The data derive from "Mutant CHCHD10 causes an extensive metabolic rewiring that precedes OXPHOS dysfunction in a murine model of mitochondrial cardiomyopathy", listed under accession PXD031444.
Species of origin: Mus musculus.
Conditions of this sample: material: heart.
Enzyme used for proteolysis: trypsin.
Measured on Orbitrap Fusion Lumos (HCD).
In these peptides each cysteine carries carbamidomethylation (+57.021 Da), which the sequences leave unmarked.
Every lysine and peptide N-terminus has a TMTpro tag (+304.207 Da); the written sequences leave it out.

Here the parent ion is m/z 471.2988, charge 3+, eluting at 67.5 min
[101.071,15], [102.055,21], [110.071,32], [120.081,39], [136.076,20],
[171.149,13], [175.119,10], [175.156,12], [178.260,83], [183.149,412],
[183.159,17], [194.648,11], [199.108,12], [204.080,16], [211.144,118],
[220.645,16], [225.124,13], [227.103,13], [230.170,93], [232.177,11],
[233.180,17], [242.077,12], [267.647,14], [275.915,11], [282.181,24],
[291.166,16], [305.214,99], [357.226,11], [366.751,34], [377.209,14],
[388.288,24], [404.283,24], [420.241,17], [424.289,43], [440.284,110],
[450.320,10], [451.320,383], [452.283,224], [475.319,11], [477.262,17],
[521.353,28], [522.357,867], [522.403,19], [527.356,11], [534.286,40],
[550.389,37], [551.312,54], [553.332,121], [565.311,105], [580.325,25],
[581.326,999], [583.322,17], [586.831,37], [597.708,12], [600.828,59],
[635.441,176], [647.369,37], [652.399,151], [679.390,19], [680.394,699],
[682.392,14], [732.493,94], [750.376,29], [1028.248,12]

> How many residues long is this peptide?
It contains 7 residues.

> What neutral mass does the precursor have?
1410.875 Da, i.e. (m/z − 1.00728) × 3.

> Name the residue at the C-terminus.
The residue is lysine (K).

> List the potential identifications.
1. FEVPIAK (confidence 99%)

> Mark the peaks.
581.326 b2, 522.357 y2, 680.394 b3, 183.149 int(PI-CO), 451.320 y1, 452.283 b1, 635.441 y3, 652.399 a3, 553.332 a2, 211.144 int(PI), 305.214 tag ion, 732.493 y4, 424.289 a1, 120.081 imm. F, 366.751 y4++, 282.181 int(PIA), 102.055 imm. E

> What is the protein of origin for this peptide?
COMM domain-containing protein 5 (Commd5, Q8R395), residues 190 to 196.

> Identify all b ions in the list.
b1, b2 and b3.